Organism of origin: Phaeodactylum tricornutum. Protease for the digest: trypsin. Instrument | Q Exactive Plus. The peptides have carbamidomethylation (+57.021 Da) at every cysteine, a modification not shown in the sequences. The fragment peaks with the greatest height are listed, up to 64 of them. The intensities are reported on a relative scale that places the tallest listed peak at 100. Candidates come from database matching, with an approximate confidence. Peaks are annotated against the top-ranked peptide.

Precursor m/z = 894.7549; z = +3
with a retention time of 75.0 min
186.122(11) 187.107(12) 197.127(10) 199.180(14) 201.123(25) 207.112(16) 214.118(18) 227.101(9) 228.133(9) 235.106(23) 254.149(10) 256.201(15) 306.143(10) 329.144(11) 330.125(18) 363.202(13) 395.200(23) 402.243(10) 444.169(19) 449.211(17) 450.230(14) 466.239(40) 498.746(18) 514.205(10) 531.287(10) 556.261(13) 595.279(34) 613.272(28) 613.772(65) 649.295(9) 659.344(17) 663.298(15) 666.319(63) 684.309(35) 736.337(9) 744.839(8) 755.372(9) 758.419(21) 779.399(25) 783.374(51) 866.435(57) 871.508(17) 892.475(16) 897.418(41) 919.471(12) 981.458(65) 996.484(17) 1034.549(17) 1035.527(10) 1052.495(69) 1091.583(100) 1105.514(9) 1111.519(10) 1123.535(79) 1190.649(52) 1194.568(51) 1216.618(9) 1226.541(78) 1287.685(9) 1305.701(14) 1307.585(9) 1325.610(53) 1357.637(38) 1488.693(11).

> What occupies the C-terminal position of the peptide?
Arginine, symbol R.

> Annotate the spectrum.
395.200: y3 | 466.239: y4 | 595.279: y5 | 666.319: y6 | 779.399: y7 | 866.435: y8 | 981.458: y9 | 1052.495: y10 | 1123.535: y11 | 1194.568: y12 | 1357.637: y13 | 514.205: b5 | 613.272: b6 | 684.309: b7 | 783.374: b8 | 897.418: b9 | 449.211: b9(2+) | 996.484: b10 | 498.746: b10(2+) | 1111.519: b11 | 556.261: b11(2+) | 1226.541: b12 | 613.772: b12(2+) | 1325.610: b13 | 663.298: b13(2+) | 744.839: b14(2+) | 649.295: y6-NH3 | 1105.514: y11-H2O | 1307.585: b13-H2O | 186.122: VN-CO internal | 201.123: SL internal | 207.112: YA-CO internal | 214.118: VN internal | 235.106: YA internal | 306.143: YAA internal | 329.144: NVD internal | 444.169: NVDD internal

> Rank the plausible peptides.
DGFGHVAVNVDDVYAAADSLAEAGYR
Confidence: almost certain, 99%
Alternative assignments: none

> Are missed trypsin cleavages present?
The peptide contains none.

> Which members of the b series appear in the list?
b5, b6, b7, b8, b9, b10, b11, b12, b13 and b14.